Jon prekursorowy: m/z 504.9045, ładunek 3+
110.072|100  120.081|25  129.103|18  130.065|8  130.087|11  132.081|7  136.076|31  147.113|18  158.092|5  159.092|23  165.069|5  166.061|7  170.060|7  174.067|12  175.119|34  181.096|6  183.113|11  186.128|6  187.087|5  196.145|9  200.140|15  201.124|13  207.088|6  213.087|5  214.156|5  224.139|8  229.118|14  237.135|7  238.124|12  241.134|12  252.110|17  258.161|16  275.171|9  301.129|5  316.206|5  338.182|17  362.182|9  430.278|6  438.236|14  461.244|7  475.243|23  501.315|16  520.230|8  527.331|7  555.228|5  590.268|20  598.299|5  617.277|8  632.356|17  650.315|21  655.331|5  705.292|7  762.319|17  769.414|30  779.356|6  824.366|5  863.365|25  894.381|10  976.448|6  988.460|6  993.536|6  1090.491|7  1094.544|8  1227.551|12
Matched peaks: 175.119 (y1), 338.182 (y2), 475.243 (y3), 238.124 (y3++), 590.268 (y4), 705.292 (y5), 762.319 (y6), 863.365 (y7), 976.448 (y8), 1090.491 (y9), 1227.551 (y10), 158.092 (y1-NH3), 520.230 (b4-NH3), 258.161 (a2), 237.135 (internal VH), 252.110 (internal HN), 301.129 (internal HY), 110.072 (imm(H)), 136.076 (imm(Y)), 159.092 (imm(W))
Peptide matches: {"WVHNITGDDHYR": "99%"}
Modified residues: none; Calculated mass: 1511.6906 Da; Intensity explained: 47%; Protein match: FUN14 domain-containing protein 1 isoform X1 (LOC118277875, A0A2H1WQV5); Residues: 139-150; Taxon: Spodoptera frugiperda; Measured neutral mass: 1511.692 Da

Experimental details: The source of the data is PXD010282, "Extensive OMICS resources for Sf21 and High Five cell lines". The study covers Spodoptera frugiperda and Trichoplusia ni. Conditions of this sample: strain: Sf21; material: cells; extract: tryptic peptides, high pH reversed-phase prefractionated; method: MaxQuant Andromeda peak list, HCD FTMS. Protease: trypsin. The software merged each recognised isotope cluster into one peak at charge 1.